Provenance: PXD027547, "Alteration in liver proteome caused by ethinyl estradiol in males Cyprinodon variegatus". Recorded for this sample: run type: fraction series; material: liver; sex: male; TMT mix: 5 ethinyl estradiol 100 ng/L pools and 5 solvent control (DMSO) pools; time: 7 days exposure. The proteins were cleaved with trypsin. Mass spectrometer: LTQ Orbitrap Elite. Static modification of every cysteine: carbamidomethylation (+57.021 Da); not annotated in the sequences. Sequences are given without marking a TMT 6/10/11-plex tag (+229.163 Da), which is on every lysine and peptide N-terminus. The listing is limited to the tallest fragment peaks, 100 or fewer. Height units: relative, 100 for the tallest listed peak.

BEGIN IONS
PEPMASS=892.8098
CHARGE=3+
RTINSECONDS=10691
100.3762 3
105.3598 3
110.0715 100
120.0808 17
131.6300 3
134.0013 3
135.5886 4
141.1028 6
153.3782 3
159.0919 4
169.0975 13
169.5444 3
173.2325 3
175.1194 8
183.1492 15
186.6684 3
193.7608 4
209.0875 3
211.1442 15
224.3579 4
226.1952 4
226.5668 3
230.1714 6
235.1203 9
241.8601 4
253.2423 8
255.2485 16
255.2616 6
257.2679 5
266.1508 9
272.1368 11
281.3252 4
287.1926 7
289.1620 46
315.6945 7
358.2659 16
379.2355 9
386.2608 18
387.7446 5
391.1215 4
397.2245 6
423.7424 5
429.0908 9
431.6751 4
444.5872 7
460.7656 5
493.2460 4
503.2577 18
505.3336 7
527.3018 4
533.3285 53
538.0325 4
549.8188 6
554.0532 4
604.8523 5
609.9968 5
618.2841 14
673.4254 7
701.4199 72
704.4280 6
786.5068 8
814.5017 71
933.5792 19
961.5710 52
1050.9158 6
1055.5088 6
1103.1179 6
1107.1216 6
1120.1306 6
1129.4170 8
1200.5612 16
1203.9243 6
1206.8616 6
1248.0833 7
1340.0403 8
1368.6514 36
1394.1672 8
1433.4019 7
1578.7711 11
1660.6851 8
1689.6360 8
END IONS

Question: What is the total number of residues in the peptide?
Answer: Residues: 22.

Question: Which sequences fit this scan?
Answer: GVFPALFHPLPAPIWADDVDNR
Assignment confidence: almost certain

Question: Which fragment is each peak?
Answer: 110.0715 -> immonium H | 120.0808 -> immonium F | 141.1028 -> PA-CO internal | 159.0919 -> immonium W | 169.0975 -> PA internal | 175.1194 -> y1 | 183.1492 -> PL-CO internal | 211.1442 -> PL internal | 230.1714 -> cleaved tag | 235.1203 -> HP internal | 266.1508 -> PAP internal | 272.1368 -> y2-NH3 | 287.1926 -> b1 | 289.1620 -> y2 | 358.2659 -> a2 | 379.2355 -> PLPA internal | 386.2608 -> b2 | 397.2245 -> PIW internal | 503.2577 -> y4 | 505.3336 -> a3 | 533.3285 -> b3 | 549.8188 -> b8²⁺ | 618.2841 -> y5 | 673.4254 -> a5 | 701.4199 -> b5 | 786.5068 -> a6 | 814.5017 -> b6 | 933.5792 -> a7 | 961.5710 -> b7 | 1200.5612 -> y10 | 1368.6514 -> y12

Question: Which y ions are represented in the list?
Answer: y1, y2, y4, y5, y10 and y12.

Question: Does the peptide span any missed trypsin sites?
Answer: It has none.

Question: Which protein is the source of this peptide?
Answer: Pyruvate kinase (A0A3Q2CNI3), residues 481 to 502 (other genes whose proteins hold it: 1).